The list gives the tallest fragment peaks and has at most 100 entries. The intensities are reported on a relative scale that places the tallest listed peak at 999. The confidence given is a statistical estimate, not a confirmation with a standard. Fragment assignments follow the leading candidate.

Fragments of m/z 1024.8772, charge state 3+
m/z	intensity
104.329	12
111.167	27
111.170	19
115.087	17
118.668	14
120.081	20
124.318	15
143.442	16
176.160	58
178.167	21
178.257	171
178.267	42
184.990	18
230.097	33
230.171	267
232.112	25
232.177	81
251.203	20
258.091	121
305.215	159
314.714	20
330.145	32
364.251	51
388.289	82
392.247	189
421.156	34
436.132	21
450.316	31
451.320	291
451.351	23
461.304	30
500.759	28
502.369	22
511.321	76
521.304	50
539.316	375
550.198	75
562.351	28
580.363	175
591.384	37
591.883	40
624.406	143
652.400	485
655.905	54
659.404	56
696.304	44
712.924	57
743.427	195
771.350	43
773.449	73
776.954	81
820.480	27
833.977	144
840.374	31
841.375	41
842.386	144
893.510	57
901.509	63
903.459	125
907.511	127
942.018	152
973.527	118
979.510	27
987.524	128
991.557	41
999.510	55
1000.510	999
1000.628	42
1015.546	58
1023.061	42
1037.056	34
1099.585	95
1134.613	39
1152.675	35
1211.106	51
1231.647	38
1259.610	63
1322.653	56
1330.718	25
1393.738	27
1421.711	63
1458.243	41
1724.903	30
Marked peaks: y1 +K[TMTpro] = 451.320 | y2 +E = 580.363 | y3 +Y = 743.427 | y4 +C[Carbamidomethyl] = 903.459 | y5 +P = 1000.510 | y5++ = 500.759 | y6 +V = 1099.585 | y7 +C[Carbamidomethyl] = 1259.610 | y14++ = 1211.106 | b1 +[TMTpro]-S = 392.247 | b2 +F = 539.316 | b3 +I = 652.400 | b5++ +PK[TMTpro] = 591.384 | b6++ +E = 655.905 | b7++ +N = 712.924 | b8++ +Q = 776.954 | b9++ +N = 833.977 | b10++ +F = 907.511 | b11++ +C[Carbamidomethyl] = 987.524 | b12++ +V = 1037.056 | y2-H2O = 562.351 | b2-H2O = 521.304 | a1 = 364.251 | a2 = 511.321 | a3 = 624.406 | int PC[Carbamidomethyl]-CO = 230.097 | int PC[Carbamidomethyl] = 258.091 | int PC[Carbamidomethyl]Y = 421.156 | int PC[Carbamidomethyl]YE = 550.198 | int PK[TMTpro]E = 659.404 | int PK[TMTpro]EN = 773.449 | int PK[TMTpro]ENQ = 901.509 | int PK[TMTpro]ENQN = 1015.546 | immonium F = 120.081 | whole tag = 305.215 | b5++ isotope = 591.883
First choice: [TMTpro]-SFIPK[TMTpro]ENQNFC[Carbamidomethyl]VPC[Carbamidomethyl]YEK[TMTpro], very high, 99%
Modified residues: a TMTpro tag on the N-terminus, a TMTpro tag on K5, carbamidomethylation on C11, carbamidomethylation on C14 and a TMTpro tag on K17 | Elemental formula: C120[13C]21H217N27[15N]6O38S2 | Calculated mass: 3071.6030 Da | Precursor error: +2.2 ppm | Share of listed intensity explained: 68% | Cleavages seen: 15 of 16 | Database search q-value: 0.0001 | From protein: Four and a half LIM domains protein 2 (Fhl2, O70433) | Organism: Mus musculus | Neutral mass: 3071.610 Da

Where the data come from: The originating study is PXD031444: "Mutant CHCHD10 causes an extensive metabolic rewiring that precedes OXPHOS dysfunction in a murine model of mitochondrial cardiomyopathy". The specimen is from Mus musculus. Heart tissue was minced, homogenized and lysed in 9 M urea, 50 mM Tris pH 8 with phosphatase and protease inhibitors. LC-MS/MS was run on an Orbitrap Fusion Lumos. The sample: material: heart. The protease used was trypsin. Spectra from Orbitrap Fusion Lumos, fragmentation method HCD.